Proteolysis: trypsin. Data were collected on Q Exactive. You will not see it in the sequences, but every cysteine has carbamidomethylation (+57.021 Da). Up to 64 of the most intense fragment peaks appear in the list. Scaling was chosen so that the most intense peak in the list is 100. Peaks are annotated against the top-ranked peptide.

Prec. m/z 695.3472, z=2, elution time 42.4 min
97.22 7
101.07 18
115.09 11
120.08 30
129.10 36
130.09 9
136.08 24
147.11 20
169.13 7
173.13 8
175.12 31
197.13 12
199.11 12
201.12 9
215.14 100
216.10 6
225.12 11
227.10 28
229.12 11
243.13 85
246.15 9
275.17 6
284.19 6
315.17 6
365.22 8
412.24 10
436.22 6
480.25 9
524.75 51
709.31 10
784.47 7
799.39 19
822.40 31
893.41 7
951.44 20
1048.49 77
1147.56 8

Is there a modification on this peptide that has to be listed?
No.

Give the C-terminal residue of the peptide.
It is lysine (K).

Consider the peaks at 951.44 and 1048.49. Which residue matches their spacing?
Gap 97.05: proline (P), residue mass 97.05.

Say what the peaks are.
| m/z | ion |
|---|---|
| 147.11 | y(1)+ |
| 365.22 | y(3)+ |
| 480.25 | y(4)+ |
| 709.31 | y(6)+ |
| 822.40 | y(7)+ |
| 951.44 | y(8)+ |
| 1048.49 | y(9)+ |
| 524.75 | y(9)++ |
| 1147.56 | y(10)+ |
| 243.13 | b(2)+ |
| 129.10 | y(1)-H2O+ |
| 130.09 | y(1)-NH3+ |
| 201.12 | y(2)-NH3+ |
| 225.12 | b(2)-H2O+ |
| 215.14 | a(2)+ |
| 169.13 | VP-CO internal |
| 197.13 | VP internal |
| 199.11 | PE-CO internal |
| 227.10 | PE internal |
| 120.08 | immonium F |

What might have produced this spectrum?
EIVPELNDDFAK
Confidence in the match: 99%

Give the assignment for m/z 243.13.
m/z 243.13 corresponds to b(2)+, i.e. the first 2 residues (EI), charge 1+.

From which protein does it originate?
Trigger factor (tig, Q1DAT1), residues 245 to 256.

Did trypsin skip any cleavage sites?
No.